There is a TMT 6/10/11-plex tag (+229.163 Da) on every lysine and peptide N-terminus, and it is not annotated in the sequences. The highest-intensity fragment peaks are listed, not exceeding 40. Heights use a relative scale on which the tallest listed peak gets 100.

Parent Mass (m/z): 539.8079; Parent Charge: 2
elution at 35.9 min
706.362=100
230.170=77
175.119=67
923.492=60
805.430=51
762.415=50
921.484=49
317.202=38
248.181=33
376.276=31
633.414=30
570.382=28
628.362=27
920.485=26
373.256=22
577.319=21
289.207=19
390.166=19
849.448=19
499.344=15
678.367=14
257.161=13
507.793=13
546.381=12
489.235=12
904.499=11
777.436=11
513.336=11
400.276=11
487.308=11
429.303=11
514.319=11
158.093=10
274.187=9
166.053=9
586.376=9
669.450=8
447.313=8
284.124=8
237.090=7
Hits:
* SPYEVVR, 99%
Modified residues: only the fixed ones; Calculated mass: 1077.6021 Da; Explained intensity: 55%; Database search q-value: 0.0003; Taxon: Drosophila melanogaster
Fragment assignments: b4 at 706.362, whole tag at 230.170, y1 at 175.119, b5 at 805.430, y6 at 762.415, b1 at 317.202, y3 at 373.256, b3 at 577.319, a1 at 289.207, PYE internal at 390.166, a4 at 678.367, y2-NH3 at 257.161, PYEV internal at 489.235, b6 at 904.499, a5 at 777.436, y1-NH3 at 158.093, y2 at 274.187

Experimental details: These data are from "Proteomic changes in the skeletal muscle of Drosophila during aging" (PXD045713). Species of origin: Drosophila melanogaster. Experimental condition: run type: fraction series; strain: w1118; material: thorax (skeletal muscle), male; mixed conditions: age 1 week and 8 weeks; fraction: 13. Cleaved with trypsin. Acquisition details: instrument Orbitrap Fusion, fragmentation HCD.